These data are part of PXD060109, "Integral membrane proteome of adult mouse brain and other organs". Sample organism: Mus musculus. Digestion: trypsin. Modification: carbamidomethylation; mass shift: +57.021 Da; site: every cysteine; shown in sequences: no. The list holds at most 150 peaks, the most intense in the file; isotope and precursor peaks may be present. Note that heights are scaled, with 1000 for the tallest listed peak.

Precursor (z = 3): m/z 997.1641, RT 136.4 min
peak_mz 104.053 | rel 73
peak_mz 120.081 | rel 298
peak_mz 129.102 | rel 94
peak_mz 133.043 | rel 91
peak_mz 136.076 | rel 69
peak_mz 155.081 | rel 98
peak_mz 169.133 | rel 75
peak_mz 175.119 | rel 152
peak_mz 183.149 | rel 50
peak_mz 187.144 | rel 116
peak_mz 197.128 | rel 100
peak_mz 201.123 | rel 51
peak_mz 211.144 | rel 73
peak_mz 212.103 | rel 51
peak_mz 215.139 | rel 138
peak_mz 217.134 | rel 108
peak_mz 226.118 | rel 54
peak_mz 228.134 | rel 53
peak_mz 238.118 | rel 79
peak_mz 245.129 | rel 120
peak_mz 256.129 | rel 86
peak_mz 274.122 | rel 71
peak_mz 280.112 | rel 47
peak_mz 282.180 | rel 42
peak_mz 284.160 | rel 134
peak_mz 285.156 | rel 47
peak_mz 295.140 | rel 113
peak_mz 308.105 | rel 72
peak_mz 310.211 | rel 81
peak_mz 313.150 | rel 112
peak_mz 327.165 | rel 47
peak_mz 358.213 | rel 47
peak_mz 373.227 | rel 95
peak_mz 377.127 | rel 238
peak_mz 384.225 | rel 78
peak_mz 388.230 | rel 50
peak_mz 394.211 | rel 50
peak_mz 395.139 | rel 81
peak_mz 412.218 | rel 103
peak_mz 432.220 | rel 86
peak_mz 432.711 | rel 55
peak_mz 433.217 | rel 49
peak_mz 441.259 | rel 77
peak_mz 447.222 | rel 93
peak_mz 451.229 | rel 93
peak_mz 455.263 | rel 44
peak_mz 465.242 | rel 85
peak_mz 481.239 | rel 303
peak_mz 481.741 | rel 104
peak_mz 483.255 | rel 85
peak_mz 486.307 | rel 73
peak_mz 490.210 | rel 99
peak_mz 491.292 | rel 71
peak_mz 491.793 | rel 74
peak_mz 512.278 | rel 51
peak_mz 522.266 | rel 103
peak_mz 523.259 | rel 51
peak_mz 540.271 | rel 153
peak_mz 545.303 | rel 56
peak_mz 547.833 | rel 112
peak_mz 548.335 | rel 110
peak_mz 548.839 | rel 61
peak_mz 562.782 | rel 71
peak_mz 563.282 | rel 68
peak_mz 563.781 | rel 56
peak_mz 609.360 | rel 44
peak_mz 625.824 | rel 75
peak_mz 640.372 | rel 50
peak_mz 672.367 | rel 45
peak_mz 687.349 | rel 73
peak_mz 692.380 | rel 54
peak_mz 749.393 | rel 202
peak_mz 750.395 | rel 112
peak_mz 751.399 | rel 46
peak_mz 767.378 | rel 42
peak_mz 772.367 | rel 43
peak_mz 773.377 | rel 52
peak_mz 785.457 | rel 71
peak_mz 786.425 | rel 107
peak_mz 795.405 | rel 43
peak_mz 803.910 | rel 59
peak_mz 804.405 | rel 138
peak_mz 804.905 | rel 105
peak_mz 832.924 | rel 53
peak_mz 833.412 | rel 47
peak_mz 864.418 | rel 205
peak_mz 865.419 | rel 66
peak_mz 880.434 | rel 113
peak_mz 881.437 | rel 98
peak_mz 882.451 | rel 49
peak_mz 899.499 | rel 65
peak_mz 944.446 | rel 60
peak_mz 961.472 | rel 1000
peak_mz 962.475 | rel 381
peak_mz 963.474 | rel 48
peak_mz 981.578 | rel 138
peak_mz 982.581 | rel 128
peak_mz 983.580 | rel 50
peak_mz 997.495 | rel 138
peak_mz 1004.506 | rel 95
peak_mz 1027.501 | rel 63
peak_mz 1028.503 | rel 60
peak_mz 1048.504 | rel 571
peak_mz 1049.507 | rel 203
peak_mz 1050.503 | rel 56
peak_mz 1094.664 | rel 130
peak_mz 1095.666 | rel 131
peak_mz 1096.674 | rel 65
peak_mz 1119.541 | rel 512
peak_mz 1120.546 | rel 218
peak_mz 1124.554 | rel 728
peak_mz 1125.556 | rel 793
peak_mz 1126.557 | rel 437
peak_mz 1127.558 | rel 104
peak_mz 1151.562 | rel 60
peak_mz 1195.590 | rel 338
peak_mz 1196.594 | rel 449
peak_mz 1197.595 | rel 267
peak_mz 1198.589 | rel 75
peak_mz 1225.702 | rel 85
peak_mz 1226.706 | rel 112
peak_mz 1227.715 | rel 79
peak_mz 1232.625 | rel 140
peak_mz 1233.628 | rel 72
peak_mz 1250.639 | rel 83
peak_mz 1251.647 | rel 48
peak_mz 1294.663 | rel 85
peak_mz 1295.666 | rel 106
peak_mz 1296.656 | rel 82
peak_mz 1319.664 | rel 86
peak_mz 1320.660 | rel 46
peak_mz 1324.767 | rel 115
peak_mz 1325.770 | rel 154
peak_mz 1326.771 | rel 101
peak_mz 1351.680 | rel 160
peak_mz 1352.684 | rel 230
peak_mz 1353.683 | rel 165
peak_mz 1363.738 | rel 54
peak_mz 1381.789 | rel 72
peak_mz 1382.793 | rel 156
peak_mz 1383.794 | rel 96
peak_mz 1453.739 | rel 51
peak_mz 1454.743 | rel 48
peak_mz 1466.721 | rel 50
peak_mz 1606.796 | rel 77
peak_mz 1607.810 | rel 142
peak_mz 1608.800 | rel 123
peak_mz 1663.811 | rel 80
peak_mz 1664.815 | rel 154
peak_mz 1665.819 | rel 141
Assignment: TLSYPQTNVFVICFSIASPPSYENVR (prob. 99%)
Molecular formula: C136H205N33O41S
Monoisotopic mass: 2988.4691 Da
Explained intensity: 35%
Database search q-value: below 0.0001
Residues the ladder does not order: S3-V9, I12-C13, P20-E23, N24-V25
Fragment assignments:
mz,ion
175.119,y(1)
388.230,y(3)
864.418,y(7)
432.711,y(7)(2+)
961.472,y(8)
481.239,y(8)(2+)
1048.504,y(9)
1119.541,y(10)
1232.625,y(11)
1319.664,y(12)
1466.721,y(13)
963.474,y(25)(3+)
215.139,b(2)
1004.506,b(9)
1151.562,b(10)
1250.639,b(11)
944.446,y(8)-NH3
197.128,b(2)-H2O
284.160,b(3)-H2O
447.222,b(4)-H2O
773.377,b(7)-H2O
187.144,a(2)
238.118,ASP-H2O internal
256.129,ASP internal
327.165,PQT internal
377.127,CFS-H2O internal
395.139,CFS internal
687.349,PQTNVF internal
120.081,Imm-F
133.043,Imm-C(cam)
136.076,Imm-Y
433.217,y(7)(2+) isotope
481.741,y(8)(2+) isotope
865.419,y(7) isotope
962.475,y(8) isotope
1049.507,y(9) isotope
1050.503,y(9) 2nd isotope
1120.546,y(10) isotope
1233.628,y(11) isotope
1251.647,b(11) isotope
1320.660,y(12) isotope
Likely co-fragmented peptide: LPFKPTTPVIMVGPGTGVAPFMGFIQER (3+), giving b(2) 211.144, b(3) 358.213, y(3) 432.220, b(4) 486.307, y(4) 545.303, y(6) 749.393, b(7) 785.457, y(7) 880.434, b(9) 981.578, y(8) 1027.501, b(10) 1094.664, y(9) 1124.554, y(10) 1195.590, b(11) 1225.702, y(11) 1294.663, b(12) 1324.767, y(12) 1351.680, b(13) 1381.789, y(15) 1606.796